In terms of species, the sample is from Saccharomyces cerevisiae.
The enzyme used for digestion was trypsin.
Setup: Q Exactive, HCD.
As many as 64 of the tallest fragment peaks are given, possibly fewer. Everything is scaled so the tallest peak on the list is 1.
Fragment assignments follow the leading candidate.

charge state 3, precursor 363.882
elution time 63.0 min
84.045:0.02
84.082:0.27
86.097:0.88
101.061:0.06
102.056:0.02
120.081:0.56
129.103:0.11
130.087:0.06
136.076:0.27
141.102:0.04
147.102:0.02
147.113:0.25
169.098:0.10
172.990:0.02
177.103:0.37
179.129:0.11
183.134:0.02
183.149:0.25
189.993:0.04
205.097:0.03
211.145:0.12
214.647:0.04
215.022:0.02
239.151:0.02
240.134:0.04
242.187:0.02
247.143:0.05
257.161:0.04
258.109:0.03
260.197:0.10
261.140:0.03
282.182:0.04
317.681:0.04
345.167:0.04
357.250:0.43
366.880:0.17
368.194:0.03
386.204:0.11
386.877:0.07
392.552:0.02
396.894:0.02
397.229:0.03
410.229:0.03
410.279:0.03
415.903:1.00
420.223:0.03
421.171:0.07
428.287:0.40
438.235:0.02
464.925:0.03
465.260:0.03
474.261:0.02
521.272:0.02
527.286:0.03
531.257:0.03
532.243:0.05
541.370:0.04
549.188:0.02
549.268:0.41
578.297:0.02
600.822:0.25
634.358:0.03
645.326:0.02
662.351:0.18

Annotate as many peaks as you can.
Imm-E-H2O = 84.045, Imm-K-NH3 = 84.082, Imm-L/I = 86.097, Imm-E = 102.056, y1-H2O = 129.103, y1-NH3 = 130.087, Imm-Y = 136.076, AP-CO internal = 141.102, y1 = 147.113, AP internal = 169.098, y3++ = 179.129, PI-CO internal = 183.149, PI internal = 211.145, y4++ = 214.647, b2-H2O = 239.151, b2-NH3 = 240.134, y2-H2O = 242.187, b2 = 257.161, QE internal = 258.109, y2 = 260.197, IAP internal = 282.182, y3 = 357.250, b3-H2O = 368.194, b3 = 386.204, y4-H2O = 410.279, QEY internal = 421.171, y4 = 428.287, a4 = 521.272, b4-H2O = 531.257, b4-NH3 = 532.243, y5 = 541.370, b4 = 549.268, a5 = 634.358, b5-NH3 = 645.326, b5 = 662.351

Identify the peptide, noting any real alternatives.
KQEYIAPIK
Confidence: 99%
Could also be: none found

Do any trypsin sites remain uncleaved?
Uncut after K1; total 1.

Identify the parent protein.
RNA polymerase II-associated protein 1 (PAF1, P38351), residues 4 to 12.

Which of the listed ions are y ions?
y1, y2, y3, y4 and y5.